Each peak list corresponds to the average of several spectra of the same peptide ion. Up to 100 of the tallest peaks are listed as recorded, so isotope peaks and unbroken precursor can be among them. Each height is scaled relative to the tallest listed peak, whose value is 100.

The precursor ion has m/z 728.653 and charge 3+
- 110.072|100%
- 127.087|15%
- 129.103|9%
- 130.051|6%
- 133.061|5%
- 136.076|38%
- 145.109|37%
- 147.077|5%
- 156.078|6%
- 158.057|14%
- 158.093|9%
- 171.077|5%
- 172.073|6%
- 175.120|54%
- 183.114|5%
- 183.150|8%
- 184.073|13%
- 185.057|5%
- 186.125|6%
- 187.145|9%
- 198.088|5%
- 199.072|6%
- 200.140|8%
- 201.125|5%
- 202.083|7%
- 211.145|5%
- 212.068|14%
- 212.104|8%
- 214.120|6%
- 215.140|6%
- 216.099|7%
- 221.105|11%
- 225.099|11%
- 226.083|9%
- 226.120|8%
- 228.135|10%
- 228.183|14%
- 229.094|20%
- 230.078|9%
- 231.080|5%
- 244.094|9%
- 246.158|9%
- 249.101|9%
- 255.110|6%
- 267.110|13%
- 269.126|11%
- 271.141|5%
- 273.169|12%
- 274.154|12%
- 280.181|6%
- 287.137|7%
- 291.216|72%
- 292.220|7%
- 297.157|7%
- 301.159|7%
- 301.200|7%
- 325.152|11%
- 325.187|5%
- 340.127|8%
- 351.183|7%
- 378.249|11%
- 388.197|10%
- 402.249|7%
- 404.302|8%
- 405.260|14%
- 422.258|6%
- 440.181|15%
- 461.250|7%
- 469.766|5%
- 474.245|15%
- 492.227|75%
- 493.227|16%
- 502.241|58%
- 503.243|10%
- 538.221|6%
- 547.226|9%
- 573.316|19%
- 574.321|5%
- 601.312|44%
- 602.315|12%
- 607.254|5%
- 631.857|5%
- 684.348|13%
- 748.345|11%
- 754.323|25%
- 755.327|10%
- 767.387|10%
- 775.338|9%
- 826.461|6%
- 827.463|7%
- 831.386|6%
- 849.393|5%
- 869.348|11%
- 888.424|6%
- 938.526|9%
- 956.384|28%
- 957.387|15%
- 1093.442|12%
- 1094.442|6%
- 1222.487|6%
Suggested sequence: (+144.10)-ENNVM(+15.99)TIEHSDFDGMER [0.99]
Modifications: an iTRAQ 4-plex tag on the N-terminus and oxidation on M5
Monoisotopic mass: 2182.9381 Da
Bonds covered: 14 of 16
Labelled peaks: imm(H) (110.072), tag ion (145.109), y1-NH3 (158.093), y1 (175.120), int(NV-CO) (186.125), int(TI-CO) (187.145), int(NV) (214.120), int(TI) (215.140), int(HS) (225.099), int(NN) (229.094), a1 (246.158), int(EH-H2O) (249.101), int(EH) (267.110), b1 (274.154), y2-NH3 (287.137), int(HSD) (340.127), b2 (388.197), int(VM(+15.99)TI) (461.250), a3 (474.245), y4 (492.227), y4 iso1 (493.227), b3 (502.241), b3 iso1 (503.243), y9-H2O²⁺ (538.221), y9²⁺ (547.226), a4 (573.316), a4 iso1 (574.321), b4 (601.312), b4 iso1 (602.315), y5 (607.254), b5-CH4SO (684.348), b5 (748.345), y6 (754.323), y6 iso1 (755.327), b6-H2O (831.386), b6 (849.393), y7 (869.348), y8 (956.384), y8 iso1 (957.387), y9 (1093.442), y9 iso1 (1094.442), y10 (1222.487)

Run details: Sampled organism(s): Plasmodium falciparum. The method of fragmentation was HCD.